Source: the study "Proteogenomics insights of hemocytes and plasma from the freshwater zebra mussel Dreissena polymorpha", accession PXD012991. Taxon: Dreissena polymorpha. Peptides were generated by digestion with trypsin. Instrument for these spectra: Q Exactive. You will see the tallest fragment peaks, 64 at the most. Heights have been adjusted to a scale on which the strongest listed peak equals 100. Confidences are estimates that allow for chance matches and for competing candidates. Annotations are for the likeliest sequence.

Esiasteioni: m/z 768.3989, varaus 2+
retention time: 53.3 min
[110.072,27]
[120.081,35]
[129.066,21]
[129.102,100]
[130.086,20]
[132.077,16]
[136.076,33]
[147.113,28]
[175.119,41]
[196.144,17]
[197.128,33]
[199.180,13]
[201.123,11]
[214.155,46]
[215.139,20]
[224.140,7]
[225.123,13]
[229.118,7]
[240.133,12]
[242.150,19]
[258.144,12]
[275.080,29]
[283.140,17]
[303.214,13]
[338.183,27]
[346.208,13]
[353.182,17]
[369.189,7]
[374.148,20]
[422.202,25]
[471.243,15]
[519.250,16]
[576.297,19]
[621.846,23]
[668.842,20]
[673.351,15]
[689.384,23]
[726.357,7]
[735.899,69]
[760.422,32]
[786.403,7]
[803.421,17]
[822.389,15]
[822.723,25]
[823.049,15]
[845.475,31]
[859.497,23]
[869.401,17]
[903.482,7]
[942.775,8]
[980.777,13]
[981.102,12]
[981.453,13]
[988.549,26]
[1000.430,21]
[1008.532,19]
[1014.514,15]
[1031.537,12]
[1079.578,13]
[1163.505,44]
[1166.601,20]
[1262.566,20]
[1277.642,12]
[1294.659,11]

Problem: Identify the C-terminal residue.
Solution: K, lysine.

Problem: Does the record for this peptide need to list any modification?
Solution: None.

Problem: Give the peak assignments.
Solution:
147.11  y1 +K
346.21  y3 +AQ
576.30  y5 +TE
689.38  y6 +L
845.48  y8 +GV
1008.53  y9 +Y
1079.58  y10 +A
1166.60  y11 +S
1294.66  y12 +Q
242.15  b2 +QI
129.10  y1-H2O
130.09  y1-NH3
258.14  y2-NH3
1277.64  y12-NH3
224.14  b2-H2O
225.12  b2-NH3
353.18  b3-NH3
214.16  a2
136.08  immonium Y

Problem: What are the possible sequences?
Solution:
1) QIQSAYGVLTEAQK (90%)

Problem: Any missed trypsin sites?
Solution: None were missed.

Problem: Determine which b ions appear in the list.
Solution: b2.

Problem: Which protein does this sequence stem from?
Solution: Poly [ADP-ribose] polymerase (DPMN_086853, A0A9D4KS60), residues 696 to 709.